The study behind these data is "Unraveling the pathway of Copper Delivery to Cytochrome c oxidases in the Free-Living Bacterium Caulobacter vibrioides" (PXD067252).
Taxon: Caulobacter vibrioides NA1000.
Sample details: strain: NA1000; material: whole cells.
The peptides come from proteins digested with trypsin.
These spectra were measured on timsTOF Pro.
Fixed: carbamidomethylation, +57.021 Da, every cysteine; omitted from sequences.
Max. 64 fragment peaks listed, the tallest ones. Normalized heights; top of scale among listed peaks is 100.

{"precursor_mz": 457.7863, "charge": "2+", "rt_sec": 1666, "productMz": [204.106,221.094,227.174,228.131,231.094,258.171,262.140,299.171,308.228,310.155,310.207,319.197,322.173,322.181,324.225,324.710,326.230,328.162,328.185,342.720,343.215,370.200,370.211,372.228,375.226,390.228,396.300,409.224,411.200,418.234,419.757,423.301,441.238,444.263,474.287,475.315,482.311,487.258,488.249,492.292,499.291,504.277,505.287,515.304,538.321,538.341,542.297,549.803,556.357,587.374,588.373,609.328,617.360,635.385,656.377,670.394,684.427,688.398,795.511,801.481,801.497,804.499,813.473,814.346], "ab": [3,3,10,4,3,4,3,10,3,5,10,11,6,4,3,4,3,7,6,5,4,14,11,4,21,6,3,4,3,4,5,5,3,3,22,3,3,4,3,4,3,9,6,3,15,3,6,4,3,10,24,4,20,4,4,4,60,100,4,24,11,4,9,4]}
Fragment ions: 227.174 (b2) | 299.171 (int AIN) | 319.197 (y3) | 372.228 (y4-H2O) | 504.277 (y5) | 617.360 (y6) | 688.398 (y7) | 801.481 (y8)
ID: ILAINAATK, 99%
Modified residues: none
Calculated mass: 913.5597 Da
Cleavages seen: 5 of 8
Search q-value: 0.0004
Species: Caulobacter vibrioides
Probable second peptide in the scan: TEPLVLDK (2+), giving 262.140 (y2) | 375.226 (y3) | 474.287 (y4) | 587.374 (y5) | 684.427 (y6) | 813.473 (y7)